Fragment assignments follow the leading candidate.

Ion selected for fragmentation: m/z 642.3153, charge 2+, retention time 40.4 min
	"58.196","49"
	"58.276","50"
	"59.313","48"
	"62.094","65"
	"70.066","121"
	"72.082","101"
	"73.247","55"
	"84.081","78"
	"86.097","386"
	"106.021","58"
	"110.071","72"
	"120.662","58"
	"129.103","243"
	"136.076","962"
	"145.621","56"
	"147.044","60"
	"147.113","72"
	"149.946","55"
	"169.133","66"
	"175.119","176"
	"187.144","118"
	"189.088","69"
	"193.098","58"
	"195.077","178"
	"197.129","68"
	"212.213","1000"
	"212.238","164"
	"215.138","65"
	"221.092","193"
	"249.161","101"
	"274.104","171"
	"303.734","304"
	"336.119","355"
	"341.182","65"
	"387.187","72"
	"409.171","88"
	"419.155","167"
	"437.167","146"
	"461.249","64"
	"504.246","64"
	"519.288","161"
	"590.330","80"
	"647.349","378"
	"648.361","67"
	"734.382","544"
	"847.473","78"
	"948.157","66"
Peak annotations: 175.119 [y1], 519.288 [y5], 590.330 [y6], 647.349 [y7], 734.382 [y8], 847.473 [y9], 221.092 [b2], 336.119 [b3], 437.167 [b4], 419.155 [b4-H2O], 193.098 [a2], 409.171 [a4], 187.144 [internal TL-CO], 197.129 [internal TL-H2O], 215.138 [internal TL], 274.104 [internal GDT], 387.187 [internal GDTL], 72.082 [immonium V], 86.097 [immonium L/I], 136.076 [immonium Y]
What it could be:
1. YGDTLSGASSVAR [99%]
Mods: none | Calculated mass: 1282.6153 Da | Precursor error: +0.5 ppm | Matched intensity: 57% | Bond coverage: 8 of 12 | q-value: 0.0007 | Protein: Rhodanese-related sulfurtransferase (FTRO_0013790, A0A3F3H1D4) | Protein positions: 93-105 | Specificity: one end was not made by the enzyme | Stretches of unproven order: Y1-G2, S9-A12

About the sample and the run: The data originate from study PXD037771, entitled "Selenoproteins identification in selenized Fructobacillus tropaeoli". Sample source (organism): Fructobacillus tropaeoli. Experimental condition: strain: CRL 2034; material: cell-free extract; medium: MRSf; time: 24 h growth; extract: size-exclusion chromatography selenium peak fraction, trypsin digest. The protease used was trypsin. Tandem mass spectra were obtained on Q Exactive HF by means of HCD fragmentation.